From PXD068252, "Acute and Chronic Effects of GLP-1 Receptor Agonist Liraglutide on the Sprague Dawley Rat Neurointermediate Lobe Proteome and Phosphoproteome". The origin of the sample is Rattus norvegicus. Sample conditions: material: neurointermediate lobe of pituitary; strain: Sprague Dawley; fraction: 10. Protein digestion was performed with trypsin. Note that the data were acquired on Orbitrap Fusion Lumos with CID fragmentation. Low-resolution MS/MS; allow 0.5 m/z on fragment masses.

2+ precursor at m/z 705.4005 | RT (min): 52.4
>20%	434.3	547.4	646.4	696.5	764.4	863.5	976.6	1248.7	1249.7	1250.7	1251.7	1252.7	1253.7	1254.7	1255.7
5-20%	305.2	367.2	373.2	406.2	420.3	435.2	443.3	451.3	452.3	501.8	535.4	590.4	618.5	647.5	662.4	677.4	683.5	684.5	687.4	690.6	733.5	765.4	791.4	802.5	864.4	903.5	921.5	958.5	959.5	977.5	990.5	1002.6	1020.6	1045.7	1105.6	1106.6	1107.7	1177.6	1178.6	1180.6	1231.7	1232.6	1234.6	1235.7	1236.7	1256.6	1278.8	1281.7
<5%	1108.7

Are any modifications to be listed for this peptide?
Yep: a TMTpro tag on the N-terminus.

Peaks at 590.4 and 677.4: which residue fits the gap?
A difference of 87.0 is observed; it matches serine (S), residue mass 87.0.

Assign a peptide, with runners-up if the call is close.
[TMTpro]-ELVSSTVSGAR (confidence 0.99)

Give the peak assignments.
373.2,y4-NH3
406.2,a1
434.3,b1
435.2,b1 M+1
547.4,b2
590.4,y6
618.5,a3
646.4,b3
647.5,b3 M+1
677.4,y7
696.5,prec-H2O²⁺
733.5,b4
764.4,y8
765.4,y8 M+1
802.5,b5-H2O
863.5,y9
864.4,y9 M+1
903.5,b6-H2O
921.5,b6
958.5,y10-H2O
959.5,y10-NH3
976.6,y10
977.5,y10 M+1
1002.6,b7-H2O
1020.6,b7
1107.7,b8
1108.7,b8 M+1
1235.7,b10
1236.7,b10 M+1

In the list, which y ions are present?
y6, y7, y8, y9 and y10.

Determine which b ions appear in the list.
b1, b2, b3, b4, b6, b7, b8 and b10.